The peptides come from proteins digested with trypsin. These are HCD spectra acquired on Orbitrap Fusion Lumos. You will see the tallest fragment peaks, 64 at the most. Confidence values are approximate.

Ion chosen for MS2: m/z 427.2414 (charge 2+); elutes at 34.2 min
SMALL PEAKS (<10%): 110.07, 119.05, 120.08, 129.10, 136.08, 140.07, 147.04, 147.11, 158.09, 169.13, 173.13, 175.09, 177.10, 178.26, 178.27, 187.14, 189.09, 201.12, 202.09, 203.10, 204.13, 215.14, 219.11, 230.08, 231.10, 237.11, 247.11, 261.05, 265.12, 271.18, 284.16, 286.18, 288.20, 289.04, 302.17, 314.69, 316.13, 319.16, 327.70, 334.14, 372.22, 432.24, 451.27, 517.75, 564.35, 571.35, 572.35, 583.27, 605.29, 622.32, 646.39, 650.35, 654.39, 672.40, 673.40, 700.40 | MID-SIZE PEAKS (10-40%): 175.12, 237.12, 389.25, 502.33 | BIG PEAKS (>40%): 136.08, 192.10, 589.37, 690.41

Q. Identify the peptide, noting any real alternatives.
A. YTSLTLR
Posterior probability: 0.99

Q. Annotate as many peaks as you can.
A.
175.12 → y1
288.20 → y2
389.25 → y3
502.33 → y4
589.37 → y5
690.41 → y6
265.12 → b2
158.09 → y1-17
271.18 → y2-17
372.22 → y3-17
571.35 → y5-18
286.18 → y5-18^2
672.40 → y6-18
247.11 → b2-18
334.14 → b3-18
237.12 → a2
173.13 → int SL-28
187.14 → int LT-28
189.09 → int TS
201.12 → int SL
215.14 → int LT
284.16 → int TSL-18
302.17 → int TSL
136.08 → immonium Y

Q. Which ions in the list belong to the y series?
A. y1, y2, y3, y4, y5 and y6.

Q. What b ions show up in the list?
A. b2.

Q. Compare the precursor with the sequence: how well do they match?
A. m/z (calc) = 427.2425; error = -2.7 ppm.